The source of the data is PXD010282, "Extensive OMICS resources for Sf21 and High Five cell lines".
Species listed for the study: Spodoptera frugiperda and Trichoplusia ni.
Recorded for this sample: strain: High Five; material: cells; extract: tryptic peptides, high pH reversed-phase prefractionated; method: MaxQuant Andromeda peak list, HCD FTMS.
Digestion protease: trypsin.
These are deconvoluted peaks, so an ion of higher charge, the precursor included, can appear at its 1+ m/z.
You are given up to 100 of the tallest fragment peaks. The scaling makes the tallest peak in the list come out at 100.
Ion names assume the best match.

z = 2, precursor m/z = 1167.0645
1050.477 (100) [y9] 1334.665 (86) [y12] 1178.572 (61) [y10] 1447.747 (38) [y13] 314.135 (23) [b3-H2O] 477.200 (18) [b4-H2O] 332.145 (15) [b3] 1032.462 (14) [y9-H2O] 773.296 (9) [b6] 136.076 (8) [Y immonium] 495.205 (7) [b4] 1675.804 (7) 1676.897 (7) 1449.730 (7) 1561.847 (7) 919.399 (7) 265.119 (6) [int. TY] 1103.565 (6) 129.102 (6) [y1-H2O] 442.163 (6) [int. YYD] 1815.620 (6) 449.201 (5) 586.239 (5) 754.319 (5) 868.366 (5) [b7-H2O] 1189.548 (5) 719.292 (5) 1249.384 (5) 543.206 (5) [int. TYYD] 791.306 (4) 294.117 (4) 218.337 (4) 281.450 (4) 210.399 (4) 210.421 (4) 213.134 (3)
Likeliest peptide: ETTYYDILGVKPTC(cam)TSDELK (90%)
Modified residues: carbamidomethylation on C14
Formula: C102H161N23O37S
Calculated mass: 2332.1144 Da
Mass error: +0.0 ppm
Explained intensity: 80%
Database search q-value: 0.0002
Source protein: DnaJ homolog subfamily A member 1 (LOC113500490, A0A7E5W8U8)
Protein positions: 4-23
Species: Trichoplusia ni
Residues whose order the peaks leave open: E1-T3, Y5-D6, G9-V10, P12-K20